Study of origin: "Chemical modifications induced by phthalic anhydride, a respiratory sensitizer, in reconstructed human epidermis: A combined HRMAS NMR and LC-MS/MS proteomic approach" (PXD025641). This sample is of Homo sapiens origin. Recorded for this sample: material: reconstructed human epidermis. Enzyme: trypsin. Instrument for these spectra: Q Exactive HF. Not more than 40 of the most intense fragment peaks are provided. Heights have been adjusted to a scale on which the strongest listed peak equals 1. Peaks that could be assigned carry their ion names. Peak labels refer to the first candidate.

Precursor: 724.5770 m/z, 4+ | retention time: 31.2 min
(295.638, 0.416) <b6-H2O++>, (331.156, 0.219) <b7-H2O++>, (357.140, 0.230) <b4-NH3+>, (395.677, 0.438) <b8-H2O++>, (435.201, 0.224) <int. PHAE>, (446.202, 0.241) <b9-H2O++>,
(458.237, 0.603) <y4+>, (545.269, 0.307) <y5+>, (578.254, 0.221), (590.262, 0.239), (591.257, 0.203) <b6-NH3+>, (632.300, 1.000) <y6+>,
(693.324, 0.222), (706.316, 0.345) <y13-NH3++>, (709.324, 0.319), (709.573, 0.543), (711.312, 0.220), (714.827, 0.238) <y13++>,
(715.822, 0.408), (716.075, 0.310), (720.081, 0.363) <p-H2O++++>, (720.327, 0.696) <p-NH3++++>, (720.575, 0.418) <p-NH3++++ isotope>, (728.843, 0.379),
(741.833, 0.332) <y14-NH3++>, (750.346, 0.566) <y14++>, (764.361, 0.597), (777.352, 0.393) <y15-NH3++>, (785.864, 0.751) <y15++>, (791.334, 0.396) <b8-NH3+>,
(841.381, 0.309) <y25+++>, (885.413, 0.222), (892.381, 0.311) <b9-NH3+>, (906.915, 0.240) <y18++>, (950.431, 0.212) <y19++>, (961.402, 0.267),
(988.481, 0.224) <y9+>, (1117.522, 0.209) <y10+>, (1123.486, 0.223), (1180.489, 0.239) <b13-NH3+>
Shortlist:
  QSGTPHAETSSGGQAASSHEQAR[+0.9840]SSPGER (0.35)
  none of these (0.65)
Measured neutral mass: 2894.279 Da